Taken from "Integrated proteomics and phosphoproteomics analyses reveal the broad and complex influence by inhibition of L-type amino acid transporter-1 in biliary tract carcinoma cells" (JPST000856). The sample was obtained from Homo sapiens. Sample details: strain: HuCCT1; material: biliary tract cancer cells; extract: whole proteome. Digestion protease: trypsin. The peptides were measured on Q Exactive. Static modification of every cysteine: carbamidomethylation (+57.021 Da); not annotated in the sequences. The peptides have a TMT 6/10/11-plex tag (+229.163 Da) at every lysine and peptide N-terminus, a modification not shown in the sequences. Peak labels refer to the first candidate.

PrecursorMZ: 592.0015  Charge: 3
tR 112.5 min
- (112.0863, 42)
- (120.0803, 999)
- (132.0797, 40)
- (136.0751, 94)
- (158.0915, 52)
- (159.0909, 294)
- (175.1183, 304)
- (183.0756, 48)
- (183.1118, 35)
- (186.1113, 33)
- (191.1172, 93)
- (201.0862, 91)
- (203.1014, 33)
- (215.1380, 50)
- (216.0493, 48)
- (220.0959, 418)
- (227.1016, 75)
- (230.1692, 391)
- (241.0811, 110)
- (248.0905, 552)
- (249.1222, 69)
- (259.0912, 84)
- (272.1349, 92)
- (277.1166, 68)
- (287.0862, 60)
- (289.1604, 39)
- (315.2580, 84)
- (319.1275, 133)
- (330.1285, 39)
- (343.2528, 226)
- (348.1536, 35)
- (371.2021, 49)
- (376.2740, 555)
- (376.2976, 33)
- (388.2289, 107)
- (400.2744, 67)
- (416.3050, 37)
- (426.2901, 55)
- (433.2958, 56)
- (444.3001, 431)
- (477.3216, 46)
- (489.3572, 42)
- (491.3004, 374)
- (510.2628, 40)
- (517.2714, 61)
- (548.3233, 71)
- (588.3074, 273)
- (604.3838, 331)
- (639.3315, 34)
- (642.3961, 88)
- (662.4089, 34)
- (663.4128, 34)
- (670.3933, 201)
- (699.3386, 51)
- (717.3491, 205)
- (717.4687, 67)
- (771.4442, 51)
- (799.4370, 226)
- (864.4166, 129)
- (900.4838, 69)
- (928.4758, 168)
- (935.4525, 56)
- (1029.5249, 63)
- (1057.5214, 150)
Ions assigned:
230.17,cleaved tag
315.26,a1
343.25,b1
376.27,y1
416.31,a2
426.29,b2-H2O
444.30,b2
491.30,y2
604.38,y3
642.40,a4
670.39,b4
717.47,y4
771.44,a5
799.44,b5
900.48,a6
928.48,b6
1029.52,a7
1057.52,b7
Matches:
1. LTPEEEEILN[+0.9840]K - near certain
Chemical formula: C73[13C]8H134N14[15N]2O27
Intensity explained: 40%
Organism: Homo sapiens
Order not shown by the fragments: P3-E4